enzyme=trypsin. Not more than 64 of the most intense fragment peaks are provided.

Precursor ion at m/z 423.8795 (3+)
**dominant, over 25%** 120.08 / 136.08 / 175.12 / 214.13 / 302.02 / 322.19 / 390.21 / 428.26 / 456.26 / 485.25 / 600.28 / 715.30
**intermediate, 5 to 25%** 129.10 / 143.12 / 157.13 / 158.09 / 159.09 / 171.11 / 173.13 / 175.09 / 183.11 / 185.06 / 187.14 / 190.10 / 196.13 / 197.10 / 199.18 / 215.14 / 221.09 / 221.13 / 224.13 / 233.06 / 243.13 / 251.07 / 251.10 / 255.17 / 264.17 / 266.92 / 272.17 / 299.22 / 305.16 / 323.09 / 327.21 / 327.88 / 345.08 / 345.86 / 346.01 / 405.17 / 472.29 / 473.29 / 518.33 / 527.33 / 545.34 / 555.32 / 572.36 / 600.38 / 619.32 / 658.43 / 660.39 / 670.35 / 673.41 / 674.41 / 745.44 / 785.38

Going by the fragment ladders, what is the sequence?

Charge 3+ and m/z 423.8795 put the neutral mass of the precursor at 1268.617 Da.

Series: y; read from: C-terminus; start: water plus a proton (19.018):
y1 175.12: +156.10 = R
y2 322.19: +147.07 = F
y3 485.25: +163.06 = Y
y4 600.28: +115.03 = D
y5 715.30: +115.02 = D
Delta mass, final y ion to intact peptide (MH+): 554.32 = unidentified residues

b ladder, read from the N-terminal end, beginning with a proton (1.007):
b2 214.13: +213.12 = a gap (could be G + R, or N + V, in either order)
b3 327.21: +113.08 = L/I
b4 456.26: +129.05 = E
b5 555.32: +99.06 = V
b6 670.35: +115.03 = D
b7 785.38: +115.03 = D
Delta mass, final b ion to full peptide (MH+ minus water): 466.23 = unidentified residues

Together the steps give <213.12>LEVDDYFR, with each open stretch written as its mass. Read L as L or I.

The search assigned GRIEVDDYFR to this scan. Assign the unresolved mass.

213.12 Da is GR, whose residues add up to 213.123.
Whole peptide: calculated 1268.615 Da, measured 1268.617.

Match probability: 99%
Fragment ions: 120.08 -> imm. F, 136.08 -> imm. Y, 158.09 -> y1-NH3, 175.12 -> y1, 197.10 -> b2-NH3, 214.13 -> b2, 215.14 -> internal IE-CO, 243.13 -> internal IE, 299.22 -> a3, 305.16 -> y2-NH3, 322.19 -> y2, 327.21 -> b3, 428.26 -> a4, 456.26 -> b4, 485.25 -> y3, 527.33 -> a5, 555.32 -> b5, 600.28 -> y4, 670.35 -> b6, 715.30 -> y5, 785.38 -> b7